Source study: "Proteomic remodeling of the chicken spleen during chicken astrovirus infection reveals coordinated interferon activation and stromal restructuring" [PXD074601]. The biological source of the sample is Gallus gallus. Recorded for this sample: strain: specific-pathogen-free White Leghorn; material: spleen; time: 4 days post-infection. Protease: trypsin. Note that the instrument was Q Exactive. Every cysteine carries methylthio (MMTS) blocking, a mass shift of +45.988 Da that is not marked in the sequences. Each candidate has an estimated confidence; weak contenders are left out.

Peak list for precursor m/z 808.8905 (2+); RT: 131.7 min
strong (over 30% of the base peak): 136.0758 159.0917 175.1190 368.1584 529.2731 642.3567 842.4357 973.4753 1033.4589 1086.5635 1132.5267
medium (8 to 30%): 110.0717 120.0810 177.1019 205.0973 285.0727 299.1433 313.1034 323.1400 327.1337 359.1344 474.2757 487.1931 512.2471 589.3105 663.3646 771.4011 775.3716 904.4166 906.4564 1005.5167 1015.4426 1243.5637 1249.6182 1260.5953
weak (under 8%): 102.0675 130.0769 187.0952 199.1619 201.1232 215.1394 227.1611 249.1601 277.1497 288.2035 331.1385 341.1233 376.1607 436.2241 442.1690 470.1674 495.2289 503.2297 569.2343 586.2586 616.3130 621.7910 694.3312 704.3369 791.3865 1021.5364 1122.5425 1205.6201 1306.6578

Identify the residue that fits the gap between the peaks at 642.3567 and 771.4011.
A difference of 129.0444 is observed; it matches glutamate (E), residue mass 129.0426.

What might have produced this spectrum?
GFYYLMAELPQER, almost certain, 99%

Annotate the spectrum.
m/z 136.0758: Y immonium
m/z 973.4753: y8
m/z 842.4357: y7
m/z 529.2731: y4
m/z 1086.5635: y9
m/z 368.1584: b3
m/z 642.3567: y5
m/z 175.1190: y1
m/z 771.4011: y6
m/z 1249.6182: y10
m/z 512.2471: y4-NH3
m/z 120.0810: F immonium
m/z 327.1337: int. YY
m/z 205.0973: b2
m/z 177.1019: a2
m/z 616.3130: y10-H2O 2+